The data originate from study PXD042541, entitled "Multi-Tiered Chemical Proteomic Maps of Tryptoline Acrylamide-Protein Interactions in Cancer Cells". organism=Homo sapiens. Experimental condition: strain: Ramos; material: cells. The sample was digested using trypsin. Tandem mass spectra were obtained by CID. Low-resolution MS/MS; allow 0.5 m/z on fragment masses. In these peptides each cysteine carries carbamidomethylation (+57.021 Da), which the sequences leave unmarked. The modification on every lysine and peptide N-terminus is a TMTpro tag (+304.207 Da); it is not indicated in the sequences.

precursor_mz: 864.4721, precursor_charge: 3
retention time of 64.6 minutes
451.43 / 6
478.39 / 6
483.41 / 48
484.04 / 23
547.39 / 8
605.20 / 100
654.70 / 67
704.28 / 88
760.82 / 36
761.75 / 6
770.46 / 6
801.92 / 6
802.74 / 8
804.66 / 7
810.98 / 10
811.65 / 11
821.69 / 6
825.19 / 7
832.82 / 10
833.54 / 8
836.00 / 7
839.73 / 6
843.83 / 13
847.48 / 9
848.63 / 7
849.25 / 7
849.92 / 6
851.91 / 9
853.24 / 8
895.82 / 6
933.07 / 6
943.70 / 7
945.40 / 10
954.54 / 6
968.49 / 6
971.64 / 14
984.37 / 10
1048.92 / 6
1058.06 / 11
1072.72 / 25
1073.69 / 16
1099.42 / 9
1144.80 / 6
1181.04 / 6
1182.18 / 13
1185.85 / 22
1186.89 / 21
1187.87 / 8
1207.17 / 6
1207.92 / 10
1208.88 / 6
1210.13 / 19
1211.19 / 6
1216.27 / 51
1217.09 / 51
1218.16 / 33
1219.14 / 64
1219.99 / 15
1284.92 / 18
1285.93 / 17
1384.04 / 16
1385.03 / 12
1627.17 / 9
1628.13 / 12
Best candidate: KIDQDVVITNSYETAMR
Posterior probability: 0.99
Formula: C100[13C]14H189N25[15N]4O36S
Calculated monoisotopic mass: 2590.3922 Da
Mass error: +0.9 ppm
Share of listed intensity explained: 50%
From protein: Nipped-B-like protein (NIPBL, Q6KC79)
Protein positions: 1520-1536
Protein's organism: Homo sapiens
Fragment annotation: [(478.39, "y4"), (770.46, "y6"), (971.64, "y8"), (1072.72, "y9"), (1185.85, "y10"), (1284.92, "y11"), (1384.04, "y12"), (483.41, "b3^2+"), (605.20, "b5^2+"), (654.70, "b6^2+"), (704.28, "b7^2+"), (760.82, "b8^2+"), (1058.06, "b13^2+"), (832.82, "b2-18"), (984.37, "b12-18^2+"), (1048.92, "b13-18^2+"), (1099.42, "b14-18^2+"), (1181.04, "a5"), (1073.69, "y9 13C"), (1285.93, "y11 13C"), (1385.03, "y12 13C")]